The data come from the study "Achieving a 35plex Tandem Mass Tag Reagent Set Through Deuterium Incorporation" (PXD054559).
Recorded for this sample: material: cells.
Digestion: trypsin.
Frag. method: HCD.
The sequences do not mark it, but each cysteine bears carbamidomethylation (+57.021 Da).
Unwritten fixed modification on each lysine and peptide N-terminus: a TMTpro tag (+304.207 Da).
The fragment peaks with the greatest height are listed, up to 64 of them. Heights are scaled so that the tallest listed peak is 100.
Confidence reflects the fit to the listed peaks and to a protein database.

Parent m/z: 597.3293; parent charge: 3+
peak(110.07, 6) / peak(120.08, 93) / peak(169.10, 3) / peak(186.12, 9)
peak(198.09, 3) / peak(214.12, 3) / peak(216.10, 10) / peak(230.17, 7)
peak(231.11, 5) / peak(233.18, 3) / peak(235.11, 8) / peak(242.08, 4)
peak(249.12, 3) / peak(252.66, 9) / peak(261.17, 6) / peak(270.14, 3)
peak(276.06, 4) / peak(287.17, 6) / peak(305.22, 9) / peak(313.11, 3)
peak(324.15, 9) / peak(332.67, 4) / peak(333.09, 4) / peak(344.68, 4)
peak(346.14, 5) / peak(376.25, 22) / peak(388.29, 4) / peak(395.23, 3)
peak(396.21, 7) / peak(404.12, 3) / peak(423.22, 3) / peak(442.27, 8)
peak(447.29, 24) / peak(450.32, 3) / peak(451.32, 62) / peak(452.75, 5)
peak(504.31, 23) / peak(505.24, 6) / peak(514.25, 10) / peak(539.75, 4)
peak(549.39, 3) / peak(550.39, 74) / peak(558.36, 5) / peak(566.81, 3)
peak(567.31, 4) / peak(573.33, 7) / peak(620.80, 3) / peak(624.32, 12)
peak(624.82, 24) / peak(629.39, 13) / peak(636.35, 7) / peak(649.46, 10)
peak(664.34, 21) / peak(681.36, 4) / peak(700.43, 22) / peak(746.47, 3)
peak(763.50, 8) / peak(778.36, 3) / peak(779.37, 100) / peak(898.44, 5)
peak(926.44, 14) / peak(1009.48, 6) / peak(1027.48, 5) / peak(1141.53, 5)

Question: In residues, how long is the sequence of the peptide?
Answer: 11 amino acid residues.

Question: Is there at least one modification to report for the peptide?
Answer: None to report.

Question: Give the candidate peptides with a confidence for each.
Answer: AAGCDFTNVVK (high, 99%)

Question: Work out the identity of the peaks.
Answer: 120.08 = imm. F; 186.12 = int(NV-CO); 198.09 = int(TN-H2O); 214.12 = int(NV); 216.10 = int(TN); 231.11 = int(FT-H2O); 249.12 = int(FT); 276.06 = int(CD); 305.22 = cleaved tag; 333.09 = int(GCD); 376.25 = b1; 404.12 = int(AGCD); 447.29 = b2; 451.32 = y1; 504.31 = b3; 550.39 = y2; 636.35 = a4; 649.46 = y3; 664.34 = b4; 746.47 = y4-NH3; 763.50 = y4; 779.37 = b5; 898.44 = a6; 926.44 = b6; 1009.48 = b7-H2O; 1027.48 = b7; 1141.53 = b8

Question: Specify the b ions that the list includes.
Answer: b1, b2, b3, b4, b5, b6, b7 and b8.

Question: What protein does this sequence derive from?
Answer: 2-iminobutanoate/2-iminopropanoate deaminase (RIDA, P52758), residues 68 to 78.